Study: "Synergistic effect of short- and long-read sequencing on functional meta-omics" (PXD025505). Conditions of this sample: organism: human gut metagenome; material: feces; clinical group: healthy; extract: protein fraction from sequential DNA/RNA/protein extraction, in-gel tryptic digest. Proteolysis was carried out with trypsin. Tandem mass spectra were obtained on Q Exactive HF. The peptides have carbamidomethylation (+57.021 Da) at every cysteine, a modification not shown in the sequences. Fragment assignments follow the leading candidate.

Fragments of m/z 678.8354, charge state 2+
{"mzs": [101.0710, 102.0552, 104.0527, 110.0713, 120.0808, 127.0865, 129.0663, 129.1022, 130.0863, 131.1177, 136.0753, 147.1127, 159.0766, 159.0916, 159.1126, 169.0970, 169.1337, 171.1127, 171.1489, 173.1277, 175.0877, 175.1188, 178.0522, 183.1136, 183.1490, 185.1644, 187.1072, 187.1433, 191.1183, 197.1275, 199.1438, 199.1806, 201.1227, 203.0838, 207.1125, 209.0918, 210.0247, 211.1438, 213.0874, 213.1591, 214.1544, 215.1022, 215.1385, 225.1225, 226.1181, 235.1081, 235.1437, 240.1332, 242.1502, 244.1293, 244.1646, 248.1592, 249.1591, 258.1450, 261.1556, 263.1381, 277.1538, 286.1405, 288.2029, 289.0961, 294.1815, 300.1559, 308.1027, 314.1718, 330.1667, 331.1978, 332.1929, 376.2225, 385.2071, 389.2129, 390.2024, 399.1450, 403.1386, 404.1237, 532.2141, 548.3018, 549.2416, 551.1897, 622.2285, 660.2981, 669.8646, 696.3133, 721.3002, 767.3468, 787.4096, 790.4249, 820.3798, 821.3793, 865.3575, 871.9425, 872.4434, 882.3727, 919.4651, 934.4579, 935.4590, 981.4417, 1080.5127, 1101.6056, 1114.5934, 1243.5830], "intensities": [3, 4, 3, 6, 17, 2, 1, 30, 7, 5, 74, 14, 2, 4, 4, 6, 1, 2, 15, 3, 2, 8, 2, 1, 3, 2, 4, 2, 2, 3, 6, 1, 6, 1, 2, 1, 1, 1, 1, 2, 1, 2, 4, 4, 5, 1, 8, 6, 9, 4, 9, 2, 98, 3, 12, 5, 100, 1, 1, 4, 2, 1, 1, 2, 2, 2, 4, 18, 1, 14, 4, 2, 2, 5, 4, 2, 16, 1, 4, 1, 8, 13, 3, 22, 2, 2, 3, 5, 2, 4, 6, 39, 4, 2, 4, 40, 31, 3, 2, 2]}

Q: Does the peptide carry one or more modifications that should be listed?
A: No modifications to list.

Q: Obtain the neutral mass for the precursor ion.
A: (m/z − 1.00728) × 2 = 1355.656 Da.

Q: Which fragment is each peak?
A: 147.1127 y1 | 261.1556 y2 | 332.1929 y3 | 389.2129 y4 | 549.2416 y5 | 696.3133 y6 | 767.3468 y7 | 882.3727 y8 | 981.4417 y9 | 1080.5127 y10 | 1243.5830 y11 | 277.1538 b2 | 376.2225 b3 | 129.1022 y1-H2O | 130.0863 y1-NH3 | 244.1293 y2-NH3 | 532.2141 y5-NH3 | 865.3575 y8-NH3 | 249.1591 a2 | 101.0710 internal-GA-CO | 129.0663 internal-GA | 171.1489 internal-VV-CO | 187.1072 internal-VD-CO | 199.1438 internal-VV | 215.1022 internal-VD | 235.1437 internal-YV-CO | 263.1381 internal-YV | 286.1405 internal-VDA | 289.0961 internal-CGA | 314.1718 internal-VVD | 385.2071 internal-VVDA | 403.1386 internal-CGAN | 120.0808 imm. F | 136.0753 imm. Y

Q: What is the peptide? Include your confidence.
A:
- LYVVDAFCGANK (0.99)